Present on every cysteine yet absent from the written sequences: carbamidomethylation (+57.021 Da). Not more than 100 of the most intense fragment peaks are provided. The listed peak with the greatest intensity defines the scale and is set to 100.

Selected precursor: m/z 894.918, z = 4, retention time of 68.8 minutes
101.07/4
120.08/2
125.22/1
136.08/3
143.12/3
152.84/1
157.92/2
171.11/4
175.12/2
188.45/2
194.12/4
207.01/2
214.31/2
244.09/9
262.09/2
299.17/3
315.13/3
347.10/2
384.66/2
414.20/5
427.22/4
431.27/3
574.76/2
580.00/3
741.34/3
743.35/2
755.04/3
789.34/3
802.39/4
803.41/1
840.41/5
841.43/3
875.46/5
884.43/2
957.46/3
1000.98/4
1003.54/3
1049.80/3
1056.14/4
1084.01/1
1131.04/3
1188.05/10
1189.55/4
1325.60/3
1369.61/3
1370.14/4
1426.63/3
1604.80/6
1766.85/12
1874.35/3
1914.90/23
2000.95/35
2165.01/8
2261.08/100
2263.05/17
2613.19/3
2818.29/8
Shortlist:
* VAQDPTEVTNM[Oxidation]NPYSFYDELQDKSELDKQR (99%)
Molecular formula: C153H234N40O57S
Intensity explained: 67%
Cleavages seen: 15 of 29
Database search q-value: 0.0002
Protein's organism: Drosophila melanogaster
Matched peaks:
  101.07 Q immonium
  120.08 F immonium
  136.08 Y immonium
  143.12 a2
  171.11 b2
  175.12 y1
  244.09 internal-QD
  262.09 internal-NM[Oxidation]
  299.17 b3
  315.13 internal-AQD
  414.20 b4
  427.22 internal-PTEV
  431.27 y3
  741.34 b7
  802.39 y13++
  840.41 b8
  875.46 y7
  957.46 y15++
  1000.98 y16++
  1003.54 y8
  1131.04 y18++
  1188.05 y19++
  1766.85 y14
  2000.95 y16
  2261.08 y18
  2818.29 y23-H2O

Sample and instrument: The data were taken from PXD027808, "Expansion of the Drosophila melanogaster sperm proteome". Taxon: Drosophila melanogaster. Sperm in LDS buffer with reducing agent, 1D SDS-PAGE, in-gel trypsin digestion; nano C18 EASY-spray column, 120 min acetonitrile gradient; Q Exactive, data-dependent Top 20 MS/MS. The sample: strain: w1118; material: sperm from seminal vesicles; time: 7 days old; medium: cornmeal medium. Digestion: trypsin. Instrument used: Q Exactive.